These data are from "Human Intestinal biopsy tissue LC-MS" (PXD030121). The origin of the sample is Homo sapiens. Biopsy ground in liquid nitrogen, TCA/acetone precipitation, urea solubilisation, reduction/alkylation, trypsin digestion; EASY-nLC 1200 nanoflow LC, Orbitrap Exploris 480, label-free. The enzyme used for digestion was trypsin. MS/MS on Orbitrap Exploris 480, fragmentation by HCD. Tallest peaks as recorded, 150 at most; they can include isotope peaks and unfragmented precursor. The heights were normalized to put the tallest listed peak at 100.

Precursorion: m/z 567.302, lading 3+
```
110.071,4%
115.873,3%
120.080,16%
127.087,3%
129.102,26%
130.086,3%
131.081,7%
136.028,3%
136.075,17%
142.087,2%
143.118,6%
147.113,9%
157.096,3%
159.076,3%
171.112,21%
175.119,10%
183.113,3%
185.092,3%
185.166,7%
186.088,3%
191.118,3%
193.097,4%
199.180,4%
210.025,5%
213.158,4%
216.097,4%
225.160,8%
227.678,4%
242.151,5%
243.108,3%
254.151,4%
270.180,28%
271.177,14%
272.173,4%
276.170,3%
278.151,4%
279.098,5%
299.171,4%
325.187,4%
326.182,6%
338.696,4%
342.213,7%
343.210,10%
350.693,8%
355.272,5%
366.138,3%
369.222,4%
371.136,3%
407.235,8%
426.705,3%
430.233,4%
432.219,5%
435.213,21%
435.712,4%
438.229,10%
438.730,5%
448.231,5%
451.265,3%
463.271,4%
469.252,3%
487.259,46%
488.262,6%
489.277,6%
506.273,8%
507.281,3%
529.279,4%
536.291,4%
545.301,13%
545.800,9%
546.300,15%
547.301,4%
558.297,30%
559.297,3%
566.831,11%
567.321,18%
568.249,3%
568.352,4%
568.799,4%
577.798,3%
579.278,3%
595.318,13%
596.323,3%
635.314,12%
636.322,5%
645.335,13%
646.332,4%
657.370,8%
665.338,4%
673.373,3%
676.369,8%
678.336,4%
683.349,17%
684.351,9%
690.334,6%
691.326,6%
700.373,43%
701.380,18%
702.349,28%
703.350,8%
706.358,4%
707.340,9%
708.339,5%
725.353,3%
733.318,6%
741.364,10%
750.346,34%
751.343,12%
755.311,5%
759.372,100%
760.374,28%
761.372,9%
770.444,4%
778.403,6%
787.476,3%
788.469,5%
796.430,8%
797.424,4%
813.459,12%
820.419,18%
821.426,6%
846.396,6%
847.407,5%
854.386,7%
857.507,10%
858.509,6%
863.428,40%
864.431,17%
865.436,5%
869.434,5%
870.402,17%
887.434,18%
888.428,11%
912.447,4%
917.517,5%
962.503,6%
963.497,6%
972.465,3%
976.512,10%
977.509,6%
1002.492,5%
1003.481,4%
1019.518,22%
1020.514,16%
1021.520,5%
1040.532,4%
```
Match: (carb)-VKAFGPGLQGGSAGSPAR [medium] or VK(carb)AFGPGLQGGSAGSPAR [very low]
The fragments leave the site open.
Species: Homo sapiens | Precursor neutral mass: 1698.884 Da
Peaks accounted for under the best match:
y1 +R: 175.119
y3 +PA: 343.210
y4 +S: 430.233
y5 +G: 487.259
y6 +A: 558.297
y7 +S: 645.335
y8 +G: 702.349
y9 +G: 759.372
y10 +Q: 887.434
y12^2+ +GL: 529.279
y13^2+ +P: 577.798
b2 +(carb)-VK: 271.177
b3 +A: 342.213
b4 +F: 489.277
b5 +G: 546.300
b7 +PG: 700.373
b7^2+: 350.693
b8 +L: 813.459
b8^2+: 407.235
y3-NH3: 326.182
y5-H2O: 469.252
y9-H2O: 741.364
y10-H2O: 869.434
y10-NH3: 870.402
y10-H2O^2+: 435.213
y12-NH3: 1040.532
y16-H2O^2+: 706.358
b2-NH3: 254.151
b2-H2O^2+: 127.087
b3-NH3: 325.187
b7-NH3: 683.349
b8-NH3: 796.430
internal SA-CO: 131.081
internal GL-CO: 143.118
internal SP-CO: 157.096
internal SA: 159.076
internal GL: 171.112
internal SP: 185.092
internal QG: 186.088
internal GSA: 216.097
internal LQ: 242.151
internal QGG: 243.108
internal GLQ: 299.171
imm. F: 120.080
y10-H2O^2+ M+1: 435.712
y5 M+1: 488.262
b5 M+1: 547.301
y6 M+1: 559.297
b7-NH3 M+1: 684.351
b7 M+1: 701.380
y8 M+1: 703.350
y9 M+1: 760.374
y9 M+2: 761.372